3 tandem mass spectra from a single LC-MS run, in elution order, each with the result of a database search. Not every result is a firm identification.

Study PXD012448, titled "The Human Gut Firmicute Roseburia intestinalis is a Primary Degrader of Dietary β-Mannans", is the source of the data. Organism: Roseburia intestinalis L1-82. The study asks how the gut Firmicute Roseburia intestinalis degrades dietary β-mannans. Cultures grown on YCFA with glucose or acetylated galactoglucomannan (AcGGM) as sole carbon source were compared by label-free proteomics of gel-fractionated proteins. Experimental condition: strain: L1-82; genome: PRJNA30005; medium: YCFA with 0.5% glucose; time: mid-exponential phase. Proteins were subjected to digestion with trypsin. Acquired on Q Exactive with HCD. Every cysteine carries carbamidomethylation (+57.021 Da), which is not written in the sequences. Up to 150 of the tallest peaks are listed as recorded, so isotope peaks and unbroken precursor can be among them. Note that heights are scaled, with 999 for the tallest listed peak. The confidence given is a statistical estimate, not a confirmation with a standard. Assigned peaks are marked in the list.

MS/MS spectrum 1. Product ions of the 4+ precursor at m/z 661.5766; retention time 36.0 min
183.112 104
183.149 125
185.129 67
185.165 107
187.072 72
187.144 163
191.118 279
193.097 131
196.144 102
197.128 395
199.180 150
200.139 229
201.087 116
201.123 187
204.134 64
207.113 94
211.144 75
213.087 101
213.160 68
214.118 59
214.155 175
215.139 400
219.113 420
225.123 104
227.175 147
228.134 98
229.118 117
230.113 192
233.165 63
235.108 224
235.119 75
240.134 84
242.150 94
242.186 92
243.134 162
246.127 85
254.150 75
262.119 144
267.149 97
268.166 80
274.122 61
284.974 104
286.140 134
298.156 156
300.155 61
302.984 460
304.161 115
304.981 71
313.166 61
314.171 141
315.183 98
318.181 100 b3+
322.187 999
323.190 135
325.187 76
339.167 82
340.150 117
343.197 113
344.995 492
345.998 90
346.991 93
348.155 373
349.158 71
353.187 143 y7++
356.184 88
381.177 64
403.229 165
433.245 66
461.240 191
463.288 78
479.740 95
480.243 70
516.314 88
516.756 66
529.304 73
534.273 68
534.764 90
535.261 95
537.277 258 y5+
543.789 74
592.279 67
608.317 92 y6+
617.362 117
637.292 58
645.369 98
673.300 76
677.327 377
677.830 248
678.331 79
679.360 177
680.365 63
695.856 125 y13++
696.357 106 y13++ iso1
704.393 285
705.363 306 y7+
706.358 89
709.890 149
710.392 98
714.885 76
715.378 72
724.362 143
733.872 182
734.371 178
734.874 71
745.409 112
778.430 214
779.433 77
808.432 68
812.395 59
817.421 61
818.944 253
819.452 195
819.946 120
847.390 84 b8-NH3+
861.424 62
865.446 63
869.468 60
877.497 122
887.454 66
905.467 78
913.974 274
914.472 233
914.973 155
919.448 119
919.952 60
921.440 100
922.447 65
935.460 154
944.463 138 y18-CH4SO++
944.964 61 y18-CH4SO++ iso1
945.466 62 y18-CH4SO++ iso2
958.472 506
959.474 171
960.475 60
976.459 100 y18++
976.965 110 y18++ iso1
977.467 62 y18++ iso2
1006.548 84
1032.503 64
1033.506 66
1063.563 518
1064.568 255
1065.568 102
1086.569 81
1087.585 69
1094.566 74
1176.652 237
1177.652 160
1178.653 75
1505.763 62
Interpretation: LGFFNIDGM(ox)EIGEKEKNPAGSFAR 75%

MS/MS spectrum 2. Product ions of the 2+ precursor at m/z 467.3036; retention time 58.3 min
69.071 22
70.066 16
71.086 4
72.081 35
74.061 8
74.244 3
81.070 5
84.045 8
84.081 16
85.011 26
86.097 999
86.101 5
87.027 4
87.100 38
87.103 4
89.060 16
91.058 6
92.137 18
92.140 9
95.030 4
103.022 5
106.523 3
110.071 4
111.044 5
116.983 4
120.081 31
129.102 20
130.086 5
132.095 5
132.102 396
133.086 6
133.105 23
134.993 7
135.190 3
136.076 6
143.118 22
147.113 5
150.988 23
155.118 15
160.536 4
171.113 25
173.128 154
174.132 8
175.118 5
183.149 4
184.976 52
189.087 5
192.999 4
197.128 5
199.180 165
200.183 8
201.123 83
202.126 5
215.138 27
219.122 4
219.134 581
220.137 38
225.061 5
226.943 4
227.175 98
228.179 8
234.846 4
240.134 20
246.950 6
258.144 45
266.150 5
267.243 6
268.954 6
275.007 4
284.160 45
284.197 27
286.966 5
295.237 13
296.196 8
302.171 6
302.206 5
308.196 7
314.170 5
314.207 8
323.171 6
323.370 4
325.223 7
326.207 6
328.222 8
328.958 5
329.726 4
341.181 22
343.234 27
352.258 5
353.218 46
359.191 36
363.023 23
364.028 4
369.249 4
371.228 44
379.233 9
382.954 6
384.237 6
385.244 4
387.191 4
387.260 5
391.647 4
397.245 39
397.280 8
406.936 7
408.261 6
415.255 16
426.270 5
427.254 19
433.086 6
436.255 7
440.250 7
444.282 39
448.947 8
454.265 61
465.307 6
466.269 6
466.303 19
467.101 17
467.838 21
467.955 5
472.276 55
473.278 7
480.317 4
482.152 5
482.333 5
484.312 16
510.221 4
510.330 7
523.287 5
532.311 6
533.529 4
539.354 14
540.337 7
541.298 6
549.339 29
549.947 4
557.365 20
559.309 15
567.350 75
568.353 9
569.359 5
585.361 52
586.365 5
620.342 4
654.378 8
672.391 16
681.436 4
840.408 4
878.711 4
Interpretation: none found

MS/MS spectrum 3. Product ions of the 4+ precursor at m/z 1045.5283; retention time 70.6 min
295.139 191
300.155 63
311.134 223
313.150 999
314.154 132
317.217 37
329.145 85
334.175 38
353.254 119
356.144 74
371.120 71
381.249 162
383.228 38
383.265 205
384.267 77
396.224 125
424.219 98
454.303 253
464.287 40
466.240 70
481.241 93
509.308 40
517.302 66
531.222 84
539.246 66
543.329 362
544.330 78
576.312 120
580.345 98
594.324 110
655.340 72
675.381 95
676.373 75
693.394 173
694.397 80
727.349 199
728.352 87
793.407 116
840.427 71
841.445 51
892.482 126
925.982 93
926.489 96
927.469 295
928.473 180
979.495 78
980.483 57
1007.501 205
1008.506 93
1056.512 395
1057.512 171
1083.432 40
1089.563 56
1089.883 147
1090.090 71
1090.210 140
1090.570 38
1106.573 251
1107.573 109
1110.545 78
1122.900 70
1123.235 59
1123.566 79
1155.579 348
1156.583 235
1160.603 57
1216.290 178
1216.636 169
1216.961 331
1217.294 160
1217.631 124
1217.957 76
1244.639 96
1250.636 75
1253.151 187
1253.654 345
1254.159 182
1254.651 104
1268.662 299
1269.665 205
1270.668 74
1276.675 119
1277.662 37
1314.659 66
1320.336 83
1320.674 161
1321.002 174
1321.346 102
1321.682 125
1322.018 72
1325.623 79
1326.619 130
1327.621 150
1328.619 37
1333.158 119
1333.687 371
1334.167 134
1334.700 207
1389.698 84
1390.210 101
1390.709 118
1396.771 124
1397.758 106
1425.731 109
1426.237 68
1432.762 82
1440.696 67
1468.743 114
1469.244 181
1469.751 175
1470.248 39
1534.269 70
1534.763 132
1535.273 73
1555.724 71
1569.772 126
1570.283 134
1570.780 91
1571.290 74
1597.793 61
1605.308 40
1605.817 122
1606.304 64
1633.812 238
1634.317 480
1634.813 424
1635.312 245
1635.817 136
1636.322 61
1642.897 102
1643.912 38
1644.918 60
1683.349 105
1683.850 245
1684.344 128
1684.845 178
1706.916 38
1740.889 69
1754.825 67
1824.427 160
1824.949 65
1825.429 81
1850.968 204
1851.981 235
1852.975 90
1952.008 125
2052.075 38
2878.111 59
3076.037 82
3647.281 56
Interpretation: none found